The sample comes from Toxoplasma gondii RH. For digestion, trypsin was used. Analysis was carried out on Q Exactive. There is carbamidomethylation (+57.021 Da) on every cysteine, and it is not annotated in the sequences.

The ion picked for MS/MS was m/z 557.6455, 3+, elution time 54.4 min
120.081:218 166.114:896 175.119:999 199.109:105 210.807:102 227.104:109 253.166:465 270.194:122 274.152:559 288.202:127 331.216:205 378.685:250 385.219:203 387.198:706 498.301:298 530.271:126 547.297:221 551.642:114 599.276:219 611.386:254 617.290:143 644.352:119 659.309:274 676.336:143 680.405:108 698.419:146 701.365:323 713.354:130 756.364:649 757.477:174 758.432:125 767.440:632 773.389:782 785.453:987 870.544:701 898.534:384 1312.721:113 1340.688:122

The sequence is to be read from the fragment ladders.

Neutral mass 1669.915 Da (precursor m/z 557.6455, 3+).

The y-ion series, read from the C-terminus, with a start of 19.018 (water plus a proton):
y1 175.119: +156.101 = R
y2 331.216: +156.097 = R
y4 547.297: +216.081 = a gap that could be D + T, or E + S
y5 676.336: +129.039 = E
y6 773.389: +97.053 = P
From the last y ion up to MH+: 897.53 = an unassigned stretch

The b ladder begins at 1.007 (a proton) and is read from the N-terminus:
b2 270.194: +269.187 = a gap that could be L/I + R
b3 385.219: +115.025 = D
b4 498.301: +113.082 = L/I
b5 611.386: +113.085 = L/I
b6 698.419: +87.033 = S
b7 785.453: +87.034 = S
b8 898.534: +113.081 = L/I
b(n) 1340.688: +442.154 = an unassigned stretch
Last b -> MH+ - H2O (whole peptide): 312.22 = an unassigned stretch

Reading, N- to C-terminus: (269.187 Da)DLLSSLPE(216.081 Da)RR (unresolved stretches are given as masses). L = Leu or Ile.

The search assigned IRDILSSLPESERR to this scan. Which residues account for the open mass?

269.187 Da is IR, whose residues add up to 269.185.
216.081 Da is SE, whose residues add up to 216.075.
The whole peptide comes to 1669.911 Da, against 1669.915 measured.

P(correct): 0.99
Matched peaks: y2(2+) 166.114, y1 175.119, PE-CO internal 199.109, PE internal 227.104, b2-NH3 253.166, b2 270.194, y4(2+) 274.152, y2 331.216, y6-NH3(2+) 378.685, b3 385.219, y6(2+) 387.198, b4 498.301, y4-NH3 530.271, y4 547.297, parent-H2O(3+) 551.642, PESER internal 599.276, b5 611.386, y5-NH3 659.309, y5 676.336, b6-H2O 680.405, b6 698.419, y12(2+) 701.365, y6-NH3 756.364, b7-H2O 767.440, y6 773.389, b7 785.453, a8 870.544, b8 898.534, b12 1340.688